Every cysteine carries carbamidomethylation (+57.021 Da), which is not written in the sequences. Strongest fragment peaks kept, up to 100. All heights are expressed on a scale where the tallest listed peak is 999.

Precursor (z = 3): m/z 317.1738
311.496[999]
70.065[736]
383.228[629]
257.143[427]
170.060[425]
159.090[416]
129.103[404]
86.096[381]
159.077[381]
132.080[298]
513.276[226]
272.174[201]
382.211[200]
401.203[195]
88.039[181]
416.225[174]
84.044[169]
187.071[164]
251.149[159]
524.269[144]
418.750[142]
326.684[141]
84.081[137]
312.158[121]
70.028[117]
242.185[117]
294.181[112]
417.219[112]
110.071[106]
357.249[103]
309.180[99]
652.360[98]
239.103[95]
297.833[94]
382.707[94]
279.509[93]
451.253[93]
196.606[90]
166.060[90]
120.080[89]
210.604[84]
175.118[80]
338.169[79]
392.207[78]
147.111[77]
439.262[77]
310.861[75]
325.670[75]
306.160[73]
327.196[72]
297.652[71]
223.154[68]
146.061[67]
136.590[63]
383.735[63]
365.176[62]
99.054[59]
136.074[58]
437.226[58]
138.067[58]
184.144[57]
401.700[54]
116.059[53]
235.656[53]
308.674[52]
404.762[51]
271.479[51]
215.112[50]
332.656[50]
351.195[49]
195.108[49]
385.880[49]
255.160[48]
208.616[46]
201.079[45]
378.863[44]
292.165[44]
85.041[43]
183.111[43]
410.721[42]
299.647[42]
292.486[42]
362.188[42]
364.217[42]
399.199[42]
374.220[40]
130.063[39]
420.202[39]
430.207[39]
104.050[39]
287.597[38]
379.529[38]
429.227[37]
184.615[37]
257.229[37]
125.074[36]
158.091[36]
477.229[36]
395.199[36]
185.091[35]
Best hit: WIHPPSGR
Assignment confidence: 0.90
Theoretical neutral mass: 948.4930 Da; Intensity explained: 35%; Bond coverage: 5 of 7; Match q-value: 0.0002; Measured neutral mass: 948.500 Da; Order taken from the database: P5-G7
Explained peaks: 70.065 Imm-P | 86.096 Imm-L/I | 110.071 Imm-H | 158.091 y1-NH3 | 159.090 Imm-W | 175.118 y1 | 208.616 y4++ | 215.112 y2-NH3 | 257.143 y5++ | 272.174 a2 | 311.496 parent-NH3+++ | 325.670 y6++ | 382.211 y7++ | 399.199 y4-NH3 | 416.225 y4 | 437.226 b3 | 513.276 y5

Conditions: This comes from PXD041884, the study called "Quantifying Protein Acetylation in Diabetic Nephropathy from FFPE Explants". The origin of the sample is Homo sapiens. The study tests whether lysine acetylation and protein abundance differ in formalin-fixed paraffin-embedded kidney explant tissue from patients with diabetic kidney disease (n=5) compared with non-diabetic donors (n=7). Total proteome and acetyl-lysine immunoprecipitated peptides were profiled. The deposited runs are group-pooled samples acquired in MS/MS mode to build the peptide identification library. Recorded for this sample: material: kidney explant tissue (formalin-fixed paraffin-embedded); clinical group: non-diabetic control. Digestion protease: trypsin. The instrument in this experiment was 6550 iFunnel Q-TOF LC/MS; ions were fragmented by CID.